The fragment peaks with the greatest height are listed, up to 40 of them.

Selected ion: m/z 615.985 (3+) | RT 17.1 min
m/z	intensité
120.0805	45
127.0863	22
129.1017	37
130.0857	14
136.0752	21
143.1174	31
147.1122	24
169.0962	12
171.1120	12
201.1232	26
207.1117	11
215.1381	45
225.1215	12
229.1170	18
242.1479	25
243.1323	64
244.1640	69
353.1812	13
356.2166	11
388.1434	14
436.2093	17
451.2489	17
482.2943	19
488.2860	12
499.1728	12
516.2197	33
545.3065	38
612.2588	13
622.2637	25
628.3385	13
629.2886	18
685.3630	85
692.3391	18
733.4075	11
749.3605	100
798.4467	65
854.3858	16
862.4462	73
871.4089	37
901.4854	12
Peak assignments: 147.1122: y1; 244.1640: y2; 488.2860: y4; 545.3065: y5; 692.3391: y6; 749.3605: y7; 862.4462: y8; 243.1323: b2; 356.2166: b3; 871.4089: b8; 129.1017: y1-H2O; 130.0857: y1-NH3; 628.3385: y6-CH4SO; 685.3630: y7-CH4SO; 798.4467: y8-CH4SO; 225.1215: b2-H2O; 854.3858: b8-NH3; 215.1381: a2; 143.1174: internal GL-CO; 171.1120: internal GL; 242.1479: internal LQ; 388.1434: internal SENG; 120.0805: Imm-F
Best match: IELQSENGLLGM(ox)GPFPK 99%
Chemical formula: C82H132N20O26S
Share of listed intensity explained: 74%
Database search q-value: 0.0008
Source protein: Probable succinyl-CoA:3-ketoacid coenzyme A transferase, mitochondrial (oxct1, Q54JD9)
Protein positions: 330-346
Precursor neutral mass: 1844.933 Da
Residues the ladder does not order: I1-E2, Q4-G8, P14-F15

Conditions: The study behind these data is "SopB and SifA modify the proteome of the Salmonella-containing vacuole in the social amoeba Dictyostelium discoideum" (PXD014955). The study's record names Dictyostelium discoideum and Salmonella enterica subsp. enterica serovar Typhimurium str. 14028S. Conditions of this sample: fraction: gel slice 5. The protease here was trypsin. Instrument used: Q Exactive. Fragmentation used: HCD.